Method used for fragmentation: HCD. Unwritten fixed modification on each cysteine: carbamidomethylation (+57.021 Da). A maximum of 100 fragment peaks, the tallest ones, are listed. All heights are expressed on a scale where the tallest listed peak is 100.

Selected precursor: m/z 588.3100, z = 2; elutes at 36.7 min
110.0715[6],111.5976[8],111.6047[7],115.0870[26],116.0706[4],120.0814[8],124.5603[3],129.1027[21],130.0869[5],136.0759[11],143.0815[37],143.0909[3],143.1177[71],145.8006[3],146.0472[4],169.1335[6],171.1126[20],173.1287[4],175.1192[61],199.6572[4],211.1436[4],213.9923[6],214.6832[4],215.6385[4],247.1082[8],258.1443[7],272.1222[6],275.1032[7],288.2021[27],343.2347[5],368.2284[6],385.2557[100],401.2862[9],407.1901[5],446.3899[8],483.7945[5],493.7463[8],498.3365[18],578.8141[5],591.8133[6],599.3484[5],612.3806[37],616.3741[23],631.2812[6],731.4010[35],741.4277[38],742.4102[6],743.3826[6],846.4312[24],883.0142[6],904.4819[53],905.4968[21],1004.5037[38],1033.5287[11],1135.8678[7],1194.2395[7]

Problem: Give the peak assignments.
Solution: y1 at 175.1192, y2 at 288.2021, y3 at 385.2557, y4 at 498.3365, y5 at 612.3806, y6 at 741.4277, y7 at 904.4819, y8 at 1033.5287, b2 at 143.0815, b3 at 272.1222, y3-17 at 368.2284, a2 at 115.0870, int. IP at 211.1436, Imm-Y at 136.0759

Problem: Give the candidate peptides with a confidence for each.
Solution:
1. AAEYENIPIR (fairly high)